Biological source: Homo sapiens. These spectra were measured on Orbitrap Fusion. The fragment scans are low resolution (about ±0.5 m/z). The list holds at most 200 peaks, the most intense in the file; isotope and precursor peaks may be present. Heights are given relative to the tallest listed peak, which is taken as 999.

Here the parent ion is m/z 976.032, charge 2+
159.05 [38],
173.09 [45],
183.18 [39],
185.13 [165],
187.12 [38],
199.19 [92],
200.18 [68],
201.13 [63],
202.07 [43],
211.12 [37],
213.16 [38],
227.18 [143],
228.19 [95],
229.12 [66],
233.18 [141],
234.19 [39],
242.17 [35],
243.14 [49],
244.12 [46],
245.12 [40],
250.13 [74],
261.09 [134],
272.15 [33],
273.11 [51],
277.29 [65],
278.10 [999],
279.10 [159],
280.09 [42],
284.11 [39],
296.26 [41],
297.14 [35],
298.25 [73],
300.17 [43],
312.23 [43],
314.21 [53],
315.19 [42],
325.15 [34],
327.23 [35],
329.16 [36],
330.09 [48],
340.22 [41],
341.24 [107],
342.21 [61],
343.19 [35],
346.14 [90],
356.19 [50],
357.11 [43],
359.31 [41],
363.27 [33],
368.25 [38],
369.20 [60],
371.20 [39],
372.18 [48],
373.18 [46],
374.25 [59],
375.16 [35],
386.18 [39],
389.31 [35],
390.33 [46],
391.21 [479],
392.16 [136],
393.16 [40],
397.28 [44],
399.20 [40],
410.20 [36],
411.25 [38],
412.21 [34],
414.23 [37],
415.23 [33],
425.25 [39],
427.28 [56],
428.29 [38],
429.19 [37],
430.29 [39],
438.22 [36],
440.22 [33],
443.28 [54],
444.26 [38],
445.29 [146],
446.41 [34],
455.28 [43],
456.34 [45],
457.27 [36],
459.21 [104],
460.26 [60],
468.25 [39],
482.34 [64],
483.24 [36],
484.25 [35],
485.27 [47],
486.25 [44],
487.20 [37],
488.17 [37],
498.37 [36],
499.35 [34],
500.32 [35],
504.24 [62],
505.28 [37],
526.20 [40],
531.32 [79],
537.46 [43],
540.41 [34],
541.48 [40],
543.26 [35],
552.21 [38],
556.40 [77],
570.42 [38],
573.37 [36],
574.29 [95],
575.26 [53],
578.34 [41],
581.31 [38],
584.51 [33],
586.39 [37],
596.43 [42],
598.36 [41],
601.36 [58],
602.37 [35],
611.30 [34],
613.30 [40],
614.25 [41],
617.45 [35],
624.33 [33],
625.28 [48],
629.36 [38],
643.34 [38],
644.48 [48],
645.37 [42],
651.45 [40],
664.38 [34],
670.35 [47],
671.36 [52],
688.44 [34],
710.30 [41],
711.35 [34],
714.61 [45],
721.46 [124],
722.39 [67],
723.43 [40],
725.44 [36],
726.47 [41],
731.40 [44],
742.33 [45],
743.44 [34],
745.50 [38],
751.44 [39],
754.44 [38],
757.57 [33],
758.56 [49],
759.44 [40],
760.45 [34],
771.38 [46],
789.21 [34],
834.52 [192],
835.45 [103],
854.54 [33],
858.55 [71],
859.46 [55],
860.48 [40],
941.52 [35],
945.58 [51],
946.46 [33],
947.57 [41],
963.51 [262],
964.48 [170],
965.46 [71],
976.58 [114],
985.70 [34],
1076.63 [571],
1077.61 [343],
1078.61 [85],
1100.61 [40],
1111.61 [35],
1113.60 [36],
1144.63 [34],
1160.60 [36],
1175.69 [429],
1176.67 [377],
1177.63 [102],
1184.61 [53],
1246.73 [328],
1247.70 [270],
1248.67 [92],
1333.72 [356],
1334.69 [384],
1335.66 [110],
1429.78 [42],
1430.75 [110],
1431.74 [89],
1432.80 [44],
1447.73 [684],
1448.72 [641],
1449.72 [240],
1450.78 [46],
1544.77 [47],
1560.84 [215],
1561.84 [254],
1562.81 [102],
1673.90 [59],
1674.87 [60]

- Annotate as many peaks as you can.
  185.13 = y1, 250.13 = a2, 261.09 = b2-17, 278.10 = b2, 298.25 = y2, 363.27 = a3, 374.25 = b3-17, 391.21 = b3, 392.16 = b3 13C, 427.28 = y3-18, 445.29 = y3, 446.41 = y3 13C, 504.24 = b4, 574.29 = y4, 601.36 = b5-17, 721.46 = y5, 722.39 = y5 13C, 834.52 = y6, 835.45 = y6 13C, 963.51 = y7, 964.48 = y7 13C, 1076.63 = y8, 1077.61 = y8 13C, 1100.61 = b10-17, 1175.69 = y9, 1176.67 = y9 13C, 1246.73 = y10, 1247.70 = y10 13C, 1333.72 = y11, 1429.78 = y12-18, 1430.75 = y12-17, 1431.74 = y12-17 13C, 1447.73 = y12, 1448.72 = y12 13C, 1560.84 = y13, 1561.84 = y13 13C, 1673.90 = y14, 1674.87 = y14 13C

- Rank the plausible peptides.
  YNLLNSAVIELFEFIR(+10.01), confident, 99%

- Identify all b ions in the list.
  b2, b3 and b4.

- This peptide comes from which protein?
  Serine/threonine-protein phosphatase 4 regulatory subunit 3B (PPP4R3B, Q5MIZ7), residues 629 to 644.

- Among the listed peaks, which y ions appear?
  y1, y2, y3, y4, y5, y6, y7, y8, y9, y10, y11, y12, y13 and y14.